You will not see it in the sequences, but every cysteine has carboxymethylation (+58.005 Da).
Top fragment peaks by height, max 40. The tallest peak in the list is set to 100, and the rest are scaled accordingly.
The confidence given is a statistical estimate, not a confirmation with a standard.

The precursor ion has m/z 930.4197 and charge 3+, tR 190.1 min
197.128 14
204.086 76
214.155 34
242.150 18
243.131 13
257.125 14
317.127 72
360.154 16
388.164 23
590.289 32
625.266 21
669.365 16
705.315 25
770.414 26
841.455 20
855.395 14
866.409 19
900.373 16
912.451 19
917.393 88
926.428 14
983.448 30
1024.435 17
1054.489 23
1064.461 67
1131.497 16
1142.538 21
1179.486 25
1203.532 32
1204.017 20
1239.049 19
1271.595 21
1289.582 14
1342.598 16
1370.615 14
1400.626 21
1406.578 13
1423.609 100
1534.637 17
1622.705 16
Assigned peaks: 214.155 a2+; 242.150 b2+; 669.365 y7+; 770.414 y8+; 841.455 y9+; 1142.538 y12+; 1271.595 y13+; 1400.626 y14+
Call: QILEM[Oxidation]SAEEDNLEEDDAATSGHGLAK [0.90]
Mods: oxidation on M5; Matched intensity: 16%; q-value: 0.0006; From protein: Bassoon presynaptic cytomatrix protein (BSN, F6T4B8); Location: 849-874; Organism: Callithrix jacchus; Observed mass: 2788.237 Da

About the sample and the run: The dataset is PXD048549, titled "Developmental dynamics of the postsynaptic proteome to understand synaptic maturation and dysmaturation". Species listed for the study: Callithrix jacchus and Mus musculus. The sample: health: normal; time: adult; extract: postsynaptic density fraction. The sample was digested using trypsin. Instrument: Q Exactive HF-X, HCD.